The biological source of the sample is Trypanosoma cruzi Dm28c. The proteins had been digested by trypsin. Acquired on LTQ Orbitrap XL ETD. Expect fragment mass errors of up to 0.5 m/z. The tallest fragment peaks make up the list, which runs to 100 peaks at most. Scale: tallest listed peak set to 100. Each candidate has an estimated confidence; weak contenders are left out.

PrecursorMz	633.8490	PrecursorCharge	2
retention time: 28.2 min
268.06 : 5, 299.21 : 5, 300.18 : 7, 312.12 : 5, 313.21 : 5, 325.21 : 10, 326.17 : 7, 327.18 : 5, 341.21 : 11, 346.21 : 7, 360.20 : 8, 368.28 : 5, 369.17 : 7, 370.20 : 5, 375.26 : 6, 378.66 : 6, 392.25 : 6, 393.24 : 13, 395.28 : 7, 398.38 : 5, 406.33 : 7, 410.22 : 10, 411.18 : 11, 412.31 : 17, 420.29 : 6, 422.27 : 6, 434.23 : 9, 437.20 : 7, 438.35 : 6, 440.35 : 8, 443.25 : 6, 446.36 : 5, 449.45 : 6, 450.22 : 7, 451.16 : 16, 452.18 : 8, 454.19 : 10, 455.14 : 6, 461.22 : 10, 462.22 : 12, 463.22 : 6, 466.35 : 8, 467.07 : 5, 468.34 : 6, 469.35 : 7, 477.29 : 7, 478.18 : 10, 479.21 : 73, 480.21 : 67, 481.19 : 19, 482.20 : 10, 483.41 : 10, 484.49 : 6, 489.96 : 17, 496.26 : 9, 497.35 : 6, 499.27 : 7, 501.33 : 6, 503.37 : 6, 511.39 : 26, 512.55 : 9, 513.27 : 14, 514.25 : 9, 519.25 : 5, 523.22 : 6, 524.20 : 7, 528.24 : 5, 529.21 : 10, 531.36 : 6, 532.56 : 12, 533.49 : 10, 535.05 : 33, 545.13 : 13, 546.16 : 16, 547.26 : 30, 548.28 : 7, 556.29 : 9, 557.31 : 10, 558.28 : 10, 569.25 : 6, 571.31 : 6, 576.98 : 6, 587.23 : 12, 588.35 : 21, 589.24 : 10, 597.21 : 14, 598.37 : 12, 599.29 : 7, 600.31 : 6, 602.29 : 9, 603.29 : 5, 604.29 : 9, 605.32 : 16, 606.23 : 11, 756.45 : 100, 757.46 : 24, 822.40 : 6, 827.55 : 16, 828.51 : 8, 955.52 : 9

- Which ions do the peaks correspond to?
  y5 = 602.29 | y7 = 756.45 | y8 = 827.55 | y10 = 955.52 | y11^2 = 535.05 | b4 = 369.17 | b5 = 440.35 | b6 = 511.39 | b5-H2O = 422.27 | a4 = 341.21 | a5 = 412.31 | b6 M+1 = 512.55 | y7 M+1 = 757.46 | y8 M+1 = 828.51

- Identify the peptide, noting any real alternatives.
  VVLGAAPGNNAQR
Certainty: 99%

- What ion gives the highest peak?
  That's y7 at m/z 756.45, in other words the last 7 residues (PGNNAQR), charge 1+.